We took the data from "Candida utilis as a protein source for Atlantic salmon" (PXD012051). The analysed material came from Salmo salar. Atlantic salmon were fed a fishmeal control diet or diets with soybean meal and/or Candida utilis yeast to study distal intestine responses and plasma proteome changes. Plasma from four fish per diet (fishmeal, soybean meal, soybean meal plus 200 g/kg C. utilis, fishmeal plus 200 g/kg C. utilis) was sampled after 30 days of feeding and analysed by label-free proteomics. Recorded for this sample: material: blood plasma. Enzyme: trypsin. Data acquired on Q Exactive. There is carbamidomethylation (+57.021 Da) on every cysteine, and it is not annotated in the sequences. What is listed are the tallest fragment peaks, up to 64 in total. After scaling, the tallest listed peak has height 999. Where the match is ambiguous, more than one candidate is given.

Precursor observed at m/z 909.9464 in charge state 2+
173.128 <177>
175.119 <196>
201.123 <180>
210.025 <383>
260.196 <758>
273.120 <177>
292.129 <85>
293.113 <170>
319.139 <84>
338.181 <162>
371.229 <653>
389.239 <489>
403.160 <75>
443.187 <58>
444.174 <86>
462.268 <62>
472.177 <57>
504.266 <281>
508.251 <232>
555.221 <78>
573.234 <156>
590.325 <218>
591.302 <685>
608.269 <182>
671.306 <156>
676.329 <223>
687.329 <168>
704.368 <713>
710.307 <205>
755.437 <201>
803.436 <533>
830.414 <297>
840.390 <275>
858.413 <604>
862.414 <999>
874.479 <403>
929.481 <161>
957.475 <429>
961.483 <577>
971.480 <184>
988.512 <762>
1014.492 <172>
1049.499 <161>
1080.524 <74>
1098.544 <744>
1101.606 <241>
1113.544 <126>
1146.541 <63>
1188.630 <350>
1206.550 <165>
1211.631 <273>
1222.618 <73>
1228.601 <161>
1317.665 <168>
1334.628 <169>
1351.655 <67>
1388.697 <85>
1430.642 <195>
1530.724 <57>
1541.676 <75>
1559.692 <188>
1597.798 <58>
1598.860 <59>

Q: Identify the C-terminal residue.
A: K, that is, lysine.

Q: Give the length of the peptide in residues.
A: Length: 17 residues.

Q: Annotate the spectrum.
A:
m/z 260.196: y2 +LK
m/z 389.239: y3 +E
m/z 504.266: y4 +N(+0.98)
m/z 591.302: y5 +S
m/z 862.414: y8 +GVD
m/z 961.483: y9 +V
m/z 1098.544: y10 +H
m/z 1211.631: y11 +L
m/z 608.269: b6
m/z 858.413: b8 +LH
m/z 957.475: b9 +V
m/z 1014.492: b10 +G
m/z 1228.601: b12 +VD
m/z 1430.642: b14 +SN(+0.98)
m/z 1559.692: b15 +E
m/z 371.229: y3-H2O
m/z 1080.524: y10-H2O
m/z 443.187: b5-H2O
m/z 444.174: b5-NH3
m/z 840.390: b8-H2O
m/z 1541.676: b15-H2O
m/z 830.414: a8
m/z 929.481: a9
m/z 273.120: internal-TGN
m/z 319.139: internal-GNF

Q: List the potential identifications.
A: TSTGNFLHVGVDSN(+0.98)ELK (99%)

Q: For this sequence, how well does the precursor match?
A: Taking 909.9471 as the calculated m/z, the error equals -0.7 ppm.

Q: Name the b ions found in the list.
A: b6, b8, b9, b10, b12, b14 and b15.

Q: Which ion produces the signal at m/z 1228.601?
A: m/z: 1228.601 | Ion: b12 | Description: the first 12 residues (TSTGNFLHVGVD), charge 1+

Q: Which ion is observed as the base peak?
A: m/z 862.414 is identified as y8, representing the last 8 residues (GVDSNELK), charge 1+.